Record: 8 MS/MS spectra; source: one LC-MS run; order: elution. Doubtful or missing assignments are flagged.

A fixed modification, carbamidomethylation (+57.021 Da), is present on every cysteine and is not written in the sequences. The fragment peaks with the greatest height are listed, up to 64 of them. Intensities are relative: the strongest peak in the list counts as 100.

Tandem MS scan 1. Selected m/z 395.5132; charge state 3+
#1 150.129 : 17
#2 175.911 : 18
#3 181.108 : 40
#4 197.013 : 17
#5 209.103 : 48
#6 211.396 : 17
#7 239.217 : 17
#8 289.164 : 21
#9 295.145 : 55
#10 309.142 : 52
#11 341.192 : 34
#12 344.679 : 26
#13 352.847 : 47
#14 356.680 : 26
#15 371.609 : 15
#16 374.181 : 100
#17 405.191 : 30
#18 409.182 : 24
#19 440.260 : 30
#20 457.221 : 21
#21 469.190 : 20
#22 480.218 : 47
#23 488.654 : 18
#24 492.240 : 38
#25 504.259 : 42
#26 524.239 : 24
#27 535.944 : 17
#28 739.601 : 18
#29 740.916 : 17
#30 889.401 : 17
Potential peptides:
1. HAAEAHVM(+15.99)M(+15.99)R, secure
PTMs: oxidation on M8 and oxidation on M9
Mass error: -4.1 ppm
Bonds covered: 6 of 9
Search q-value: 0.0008
Protein match: AAA family ATPase, CDC48 subfamily protein (cdc48-6, A0A060HU21)
Observed mass: 1183.518 Da
Ion assignments: 374.181 precursor-64(3+), 309.142 b6(2+), 209.103 b2, 480.218 b5, 504.259 y4-64, 181.108 a2, 492.240 y9-64(2+), 405.191 y3-64, 409.182 b4, 524.239 y9(2+), 469.190 y3

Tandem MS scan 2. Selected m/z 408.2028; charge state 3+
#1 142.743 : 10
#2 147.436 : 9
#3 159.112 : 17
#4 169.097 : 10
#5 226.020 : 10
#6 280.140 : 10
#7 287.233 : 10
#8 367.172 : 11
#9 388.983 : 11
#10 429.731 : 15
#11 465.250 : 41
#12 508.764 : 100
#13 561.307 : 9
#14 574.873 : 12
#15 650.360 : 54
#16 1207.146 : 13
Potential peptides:
1. ESQDLDFAVAK, uncertain
Observed mass: 1221.587 Da
Ion assignments: 650.360 y6, 159.112 y3(2+)

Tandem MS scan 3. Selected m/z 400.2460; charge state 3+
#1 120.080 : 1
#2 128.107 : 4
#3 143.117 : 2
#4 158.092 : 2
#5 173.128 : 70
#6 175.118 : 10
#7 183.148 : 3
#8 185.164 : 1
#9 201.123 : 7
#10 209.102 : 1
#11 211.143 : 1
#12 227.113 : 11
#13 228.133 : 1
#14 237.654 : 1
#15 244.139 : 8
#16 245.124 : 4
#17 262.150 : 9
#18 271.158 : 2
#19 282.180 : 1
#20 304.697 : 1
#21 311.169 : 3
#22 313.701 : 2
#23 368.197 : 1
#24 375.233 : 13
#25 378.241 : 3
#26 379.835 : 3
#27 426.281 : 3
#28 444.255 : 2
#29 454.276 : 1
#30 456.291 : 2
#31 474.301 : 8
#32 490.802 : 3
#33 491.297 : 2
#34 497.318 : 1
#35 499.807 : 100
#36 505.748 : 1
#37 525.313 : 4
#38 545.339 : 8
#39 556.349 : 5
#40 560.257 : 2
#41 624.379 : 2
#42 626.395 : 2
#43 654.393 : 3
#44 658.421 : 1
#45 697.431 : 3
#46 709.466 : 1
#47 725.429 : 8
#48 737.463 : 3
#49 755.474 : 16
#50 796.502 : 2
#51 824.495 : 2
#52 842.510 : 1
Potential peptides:
1. SISRPIAVISR, secure
PTMs: none
Mass error: -2.7 ppm
Bonds covered: 10 of 10
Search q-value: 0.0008
Protein match: Putative Methyl-accepting chemotaxis sensory transducer (NVIE_009790, A0A060HPS3)
Observed mass: 1197.716 Da
Ion assignments: 499.807 y9(2+), 173.128 a2, 755.474 y7, 375.233 y3, 175.118 y1, 262.150 y2, 545.339 y5, 725.429 b7, 244.139 y2-18, 474.301 y4, 201.123 b2, 556.349 y10(2+), 245.124 y2-17, 654.393 b6, 490.802 y9-18(2+), 697.431 a7, 378.241 y7(2+), 737.463 y7-18, 183.148 internal PI-28, 824.495 b8, 271.158 b5(2+), 444.255 b4, 796.502 a8, 456.291 y8(2+), 491.297 y9-17(2+), 158.092 y1-17, 626.395 a6, 211.143 internal PI, 282.180 internal PIA, 454.276 internal ISRP, 658.421 y6, 237.654 y4(2+)

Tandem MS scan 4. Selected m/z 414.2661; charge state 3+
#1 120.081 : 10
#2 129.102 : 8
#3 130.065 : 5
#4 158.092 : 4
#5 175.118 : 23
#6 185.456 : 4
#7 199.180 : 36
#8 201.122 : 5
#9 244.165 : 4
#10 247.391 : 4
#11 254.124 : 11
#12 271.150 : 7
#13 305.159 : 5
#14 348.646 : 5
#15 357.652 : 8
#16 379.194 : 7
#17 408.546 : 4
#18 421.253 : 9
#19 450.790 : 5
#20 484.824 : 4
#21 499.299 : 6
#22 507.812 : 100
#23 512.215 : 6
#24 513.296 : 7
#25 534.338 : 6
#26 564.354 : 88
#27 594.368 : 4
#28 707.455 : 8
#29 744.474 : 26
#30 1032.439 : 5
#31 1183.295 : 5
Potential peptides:
1. LLPPIRRTFK, uncertain
Observed mass: 1239.776 Da
Ion assignments: 507.812 y8(2+), 564.354 y9(2+), 199.180 a2, 120.081 imm. F, 129.102 y1-18, 499.299 y8-17(2+)

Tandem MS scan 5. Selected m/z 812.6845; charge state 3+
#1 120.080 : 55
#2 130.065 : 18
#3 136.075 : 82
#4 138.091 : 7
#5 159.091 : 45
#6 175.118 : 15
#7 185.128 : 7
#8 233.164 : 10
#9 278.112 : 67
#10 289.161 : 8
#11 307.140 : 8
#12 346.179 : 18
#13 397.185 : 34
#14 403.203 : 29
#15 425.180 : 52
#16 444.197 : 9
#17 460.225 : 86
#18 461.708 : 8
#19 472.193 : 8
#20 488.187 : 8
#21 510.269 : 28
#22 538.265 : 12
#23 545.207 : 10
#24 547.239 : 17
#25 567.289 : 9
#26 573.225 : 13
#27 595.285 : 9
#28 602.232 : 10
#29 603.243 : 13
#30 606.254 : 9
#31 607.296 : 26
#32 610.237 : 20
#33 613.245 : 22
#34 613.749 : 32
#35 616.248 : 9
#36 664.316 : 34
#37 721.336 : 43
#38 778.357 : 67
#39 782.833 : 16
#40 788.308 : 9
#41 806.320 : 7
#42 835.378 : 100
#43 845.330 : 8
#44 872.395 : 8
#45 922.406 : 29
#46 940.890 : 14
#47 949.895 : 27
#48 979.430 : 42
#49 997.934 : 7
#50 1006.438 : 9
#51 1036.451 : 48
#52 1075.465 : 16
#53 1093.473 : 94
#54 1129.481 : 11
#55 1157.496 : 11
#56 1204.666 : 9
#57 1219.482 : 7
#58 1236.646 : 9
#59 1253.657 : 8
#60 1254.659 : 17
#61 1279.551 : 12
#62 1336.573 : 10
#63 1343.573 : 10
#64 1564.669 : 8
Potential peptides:
1. GGYFIGGGYGGGGGWGGGSGGGGFGGGGGR, secure
PTMs: none
Mass error: -4.6 ppm
Bonds covered: 21 of 29
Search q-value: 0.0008
Protein match: TPM domain-containing protein (NVIE_017510, A0A060HHE5)
Observed mass: 2435.032 Da
Ion assignments: 835.378 y11, 1093.473 y15, 460.225 y6, 136.075 imm. Y, 278.112 b3, 778.357 y10, 120.080 imm. F, 425.180 b4, 1036.451 y14, 159.091 imm. W, 721.336 y9, 979.430 y13, 397.185 a4, 664.316 y8, 403.203 y5, 922.406 y12, 510.269 a5, 949.895 y25(2+), 607.296 y7, 346.179 y4, 547.239 y15(2+), 782.833 y21(2+), 1075.465 y15-18, 175.118 y1, 940.890 y25-18(2+), 538.265 b5, 1279.551 y16, 1157.496 b14, 1343.573 b15, 1336.573 y17, 595.285 b6, 1006.438 y26(2+), 567.289 a6, 289.161 y3, 872.395 b9, 461.708 y12(2+), 1564.669 y21

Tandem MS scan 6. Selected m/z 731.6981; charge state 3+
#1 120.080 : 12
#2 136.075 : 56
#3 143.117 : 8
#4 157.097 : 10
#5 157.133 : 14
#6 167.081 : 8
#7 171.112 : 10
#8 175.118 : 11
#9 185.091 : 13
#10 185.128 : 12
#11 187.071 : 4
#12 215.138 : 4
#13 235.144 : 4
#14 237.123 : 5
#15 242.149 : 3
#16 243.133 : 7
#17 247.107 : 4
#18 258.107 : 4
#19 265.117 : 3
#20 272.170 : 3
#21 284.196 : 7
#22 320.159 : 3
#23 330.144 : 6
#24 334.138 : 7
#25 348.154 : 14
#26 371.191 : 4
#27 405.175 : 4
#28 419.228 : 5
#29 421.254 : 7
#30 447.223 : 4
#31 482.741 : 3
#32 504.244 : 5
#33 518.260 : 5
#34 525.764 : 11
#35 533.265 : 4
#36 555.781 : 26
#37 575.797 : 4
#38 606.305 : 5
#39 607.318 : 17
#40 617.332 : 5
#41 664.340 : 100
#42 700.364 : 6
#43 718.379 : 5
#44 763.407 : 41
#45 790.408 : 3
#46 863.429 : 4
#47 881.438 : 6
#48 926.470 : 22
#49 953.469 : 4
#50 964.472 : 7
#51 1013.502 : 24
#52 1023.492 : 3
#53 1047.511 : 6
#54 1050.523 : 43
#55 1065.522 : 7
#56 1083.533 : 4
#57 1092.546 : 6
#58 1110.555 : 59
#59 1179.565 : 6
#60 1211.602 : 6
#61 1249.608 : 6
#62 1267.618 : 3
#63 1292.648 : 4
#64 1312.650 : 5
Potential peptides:
1. LAGEFVTYTTPSYVGGEFVR, secure
PTMs: none
Mass error: -3.0 ppm
Bonds covered: 16 of 19
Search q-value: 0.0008
Protein match: Uncharacterized protein family UPF0104 (NVIE_008300, A0A060HHK7)
Observed mass: 2192.072 Da
Ion assignments: 664.340 y6, 1110.555 y10, 136.075 imm. Y, 763.407 y7, 555.781 y10(2+), 1013.502 y9, 926.470 y8, 607.318 y5, 348.154 internal PSY, 157.133 a2, 185.091 internal PS, 185.128 b2, 120.080 imm. F, 175.118 y1, 157.097 internal VG, 167.081 internal PS-18, 421.254 y3, 964.472 b9-18, 1065.522 b10-18, 334.138 internal GEF, 1211.602 y11, 330.144 internal PSY-18, 881.438 b8, 1092.546 y10-18, 1249.608 b12-18, 700.364 b7-18, 617.332 b6, 504.244 internal PSYVG, 518.260 b5, 1312.650 y12, 237.123 internal TY-28, 718.379 b7, 606.305 y11(2+), 533.265 y4-17, 447.223 internal PSYV, 187.071 internal GE, 1083.533 b10, 371.191 b4, 258.107 internal AGE, 863.429 b8-18, 405.175 internal AGEF, 247.107 internal TY-18, 265.117 internal TY, 242.149 b3, 320.159 internal YVG, 1267.618 b12

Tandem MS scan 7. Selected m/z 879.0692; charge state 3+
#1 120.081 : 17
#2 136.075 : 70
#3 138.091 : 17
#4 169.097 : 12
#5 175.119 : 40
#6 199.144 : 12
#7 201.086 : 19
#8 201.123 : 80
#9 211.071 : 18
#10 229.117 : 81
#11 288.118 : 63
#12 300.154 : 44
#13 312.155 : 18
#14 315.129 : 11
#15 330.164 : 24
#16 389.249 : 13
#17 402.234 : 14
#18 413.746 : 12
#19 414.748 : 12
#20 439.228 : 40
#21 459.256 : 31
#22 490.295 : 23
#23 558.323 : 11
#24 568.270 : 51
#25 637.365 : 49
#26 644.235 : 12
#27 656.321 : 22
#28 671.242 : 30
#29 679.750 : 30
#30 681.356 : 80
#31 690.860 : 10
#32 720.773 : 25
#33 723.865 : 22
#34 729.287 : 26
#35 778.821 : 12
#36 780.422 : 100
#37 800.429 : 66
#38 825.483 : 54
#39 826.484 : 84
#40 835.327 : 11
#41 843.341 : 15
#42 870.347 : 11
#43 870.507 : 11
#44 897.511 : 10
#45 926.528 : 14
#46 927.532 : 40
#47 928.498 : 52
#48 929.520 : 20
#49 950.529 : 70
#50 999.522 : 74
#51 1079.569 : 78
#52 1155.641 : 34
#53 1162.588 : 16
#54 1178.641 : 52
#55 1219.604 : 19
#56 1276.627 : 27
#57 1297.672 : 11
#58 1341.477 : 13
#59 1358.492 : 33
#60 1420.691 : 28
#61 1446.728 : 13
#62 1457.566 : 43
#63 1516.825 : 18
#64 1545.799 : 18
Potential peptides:
1. DNNNNNYHADDAVVEAVVLEYTR, probable
PTMs: none
Mass error: -3.4 ppm
Bonds covered: 10 of 22
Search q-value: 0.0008
Protein match: HTH marR-type domain-containing protein (NVIE_020510, A0A060HS29)
Observed mass: 2634.186 Da
Ion assignments: 780.422 y6, 681.356 y5, 1079.569 y9, 950.529 y8, 136.075 imm. Y, 1178.641 y10, 568.270 y4, 1457.566 b13, 175.119 y1, 439.228 y3, 1358.492 b12, 671.242 b12-17(2+), 679.750 b12(2+), 729.287 b13(2+), 720.773 b13-17(2+), 201.086 internal EA, 843.341 b15(2+), 1341.477 b12-17, 644.235 b11(2+), 778.821 b14(2+), 199.144 internal VV, 870.347 b16-17(2+)
Further peaks fit a co-eluting peptide: DLAENLSSEGAEGSGGYAQYFTTIR (3+), giving 229.117 b2, 300.154 b3, 389.249 y3, 490.295 y4, 637.365 y5, 656.321 b6, 800.429 y6, 999.522 y8, 1162.588 y9, 1219.604 y10, 1276.627 y11, 1420.691 y13

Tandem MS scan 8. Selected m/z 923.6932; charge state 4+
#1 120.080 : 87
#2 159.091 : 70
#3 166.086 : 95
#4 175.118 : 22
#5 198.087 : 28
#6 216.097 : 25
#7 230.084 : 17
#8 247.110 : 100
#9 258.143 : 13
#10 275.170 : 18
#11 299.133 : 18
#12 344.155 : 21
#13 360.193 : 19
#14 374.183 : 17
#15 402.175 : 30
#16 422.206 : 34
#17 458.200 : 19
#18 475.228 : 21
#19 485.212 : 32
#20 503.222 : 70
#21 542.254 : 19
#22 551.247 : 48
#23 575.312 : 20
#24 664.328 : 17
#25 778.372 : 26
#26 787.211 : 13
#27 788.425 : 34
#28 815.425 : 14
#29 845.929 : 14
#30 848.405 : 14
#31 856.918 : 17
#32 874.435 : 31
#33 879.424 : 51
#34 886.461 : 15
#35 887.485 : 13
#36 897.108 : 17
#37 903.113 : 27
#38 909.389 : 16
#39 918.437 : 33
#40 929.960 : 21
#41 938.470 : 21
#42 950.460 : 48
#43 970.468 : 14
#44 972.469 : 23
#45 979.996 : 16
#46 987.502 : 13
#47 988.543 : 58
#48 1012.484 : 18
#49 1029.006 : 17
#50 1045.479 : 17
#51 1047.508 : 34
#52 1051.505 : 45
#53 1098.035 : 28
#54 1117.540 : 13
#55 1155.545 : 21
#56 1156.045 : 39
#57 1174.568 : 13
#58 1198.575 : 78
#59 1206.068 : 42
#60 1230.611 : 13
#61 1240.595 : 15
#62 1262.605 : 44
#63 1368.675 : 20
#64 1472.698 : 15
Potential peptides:
1. GSAWTPTTGNAITMTFIETGANTGIFTATNIEM(+15.99)QK, probable
PTMs: oxidation on M33
Mass error: -2.9 ppm
Bonds covered: 13 of 34
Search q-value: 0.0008
Protein match: Uncharacterized protein (NVIE_016740, A0A060HS03)
Observed mass: 3690.744 Da
Ion assignments: 120.080 imm. F, 1198.575 y10, 503.222 b5, 159.091 imm. W, 879.424 y7, 950.460 y8, 551.247 y4, 1051.505 y9, 422.206 y3, 485.212 b5-18, 402.175 b4, 198.087 b3-18, 778.372 y6, 216.097 b3, 475.228 a5, 344.155 internal TGNA, 1368.675 y12, 542.254 internal PTTGNA, 275.170 y2, 374.183 a4, 664.328 y5, 886.461 y8-64, 1240.595 b13-18, 815.425 y7-64, 258.143 y2-17, 987.502 y9-64

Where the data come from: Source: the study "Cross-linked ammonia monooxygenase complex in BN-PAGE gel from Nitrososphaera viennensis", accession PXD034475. Sample species: Nitrososphaera viennensis EN76. Membranes from ultracentrifugation, DDM extraction, BN-PAGE; AMO band cut and cross-linked in-gel with DSSO, trypsin digestion; nano-LC (UltiMate 3000 RSLC) on Q Exactive HF-X, with or without FAIMS at CV -40/-55/-70 V. Recorded for this sample: strain: EN76; material: membrane protein complex (ammonia monooxygenase band); treatment: DSSO cross-linking; medium: freshwater medium with ammonium chloride and pyruvate, continuous culture; extract: DDM membrane extract, BN-PAGE band 7. Enzymatic digestion was performed using trypsin. The method of fragmentation was HCD.